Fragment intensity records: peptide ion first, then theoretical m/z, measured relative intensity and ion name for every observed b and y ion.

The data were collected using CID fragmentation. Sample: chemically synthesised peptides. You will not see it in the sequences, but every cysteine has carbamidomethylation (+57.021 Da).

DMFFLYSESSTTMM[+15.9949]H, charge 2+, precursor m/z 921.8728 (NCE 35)
    (303.1122,3) [y2]
    (394.1431,12) [b3]
    (434.1526,17) [y3]
    (470.1810,1) [y8++]
    (535.2003,31) [y4]
    (541.2115,12) [b4]
    (595.2286,1) [y10++]
    (636.2480,29) [y5]
    (651.7707,1) [y11++]
    (654.2956,29) [b5]
    (723.2800,45) [y6]
    (725.3049,10) [y12++]
    (798.8391,20) [y13++]
    (810.3121,55) [y7]
    (817.3589,42) [b6]
    (864.3593,1) [y14++]
    (904.3909,100) [b7]
    (939.3546,21) [y8]
    (1026.3867,74) [y9]
    (1033.4336,18) [b8]
    (1120.4656,35) [b9]
    (1189.4500,68) [y10]
    (1207.4976,5) [b10]
    (1302.5341,19) [y11]
    (1308.5453,5) [b11]
    (1409.5930,3) [b12]
    (1449.6025,8) [y12]
    (1540.6334,1) [b13]
    (1687.6688,2) [b14]

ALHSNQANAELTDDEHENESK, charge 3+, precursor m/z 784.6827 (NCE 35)
    (234.1448,20) [y2]
    (239.1188,1) [y4++]
    (322.1874,32) [b3]
    (363.1874,7) [y3]
    (372.1696,18) [y6++]
    (409.2194,17) [b4]
    (418.7041,10) [b8++]
    (436.6909,25) [y7++]
    (454.2227,22) [b9++]
    (477.2303,30) [y4]
    (494.2043,21) [y8++]
    (523.2623,11) [b5]
    (551.7178,15) [y9++]
    (575.2860,12) [b11++]
    (602.2416,41) [y10++]
    (606.2729,41) [y5]
    (625.8098,18) [b12++]
    (651.3209,34) [b6]
    (658.7837,64) [y11++]
    (683.3233,5) [b13++]
    (722.3580,34) [b7]
    (740.8368,12) [b14++]
    (743.3318,42) [y6]
    (805.3581,1) [b15++]
    (836.4009,24) [b8]
    (872.3745,20) [y7]
    (873.8875,21) [b16++]
    (907.4380,42) [b9]
    (915.3928,28) [y16++]
    (987.4014,49) [y8]
    (1036.4806,58) [b10]
    (1102.4283,61) [y9]
    (1103.4677,58) [b20++]
    (1141.0018,1) [y20++]
    (1149.5647,24) [b11]
    (1203.4761,100) [y10]
    (1250.6124,4) [b12]
    (1316.5601,34) [y11]
    (1365.6393,18) [b13]
    (1445.6027,11) [y12]
    (1480.6663,16) [b14]
    (1630.6827,3) [y14]
    (1701.7198,2) [y15]
    (1746.7678,1) [b16]

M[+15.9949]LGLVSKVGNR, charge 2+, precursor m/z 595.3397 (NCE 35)
    (175.1190,3) [y1]
    (261.1267,24) [b2]
    (287.1770,1) [y5++]
    (289.1619,3) [y2]
    (318.1482,26) [b3]
    (330.6930,3) [y6++]
    (346.1833,30) [y3]
    (373.2175,1) [b7++]
    (380.2272,2) [y7++]
    (431.2323,21) [b4]
    (436.7693,4) [y8++]
    (445.2518,37) [y4]
    (451.2624,1) [b9++]
    (465.2800,36) [y9++]
    (508.2839,3) [b10++]
    (521.8220,6) [y10++]
    (530.3007,21) [b5]
    (573.3467,31) [y5]
    (617.3327,4) [b6]
    (660.3787,100) [y6]
    (745.4277,5) [b7]
    (759.4471,77) [y7]
    (844.4961,17) [b8]
    (872.5312,17) [y8]
    (901.5176,2) [b9]
    (929.5527,49) [y9]
    (1015.5605,7) [b10]
    (1042.6367,7) [y10]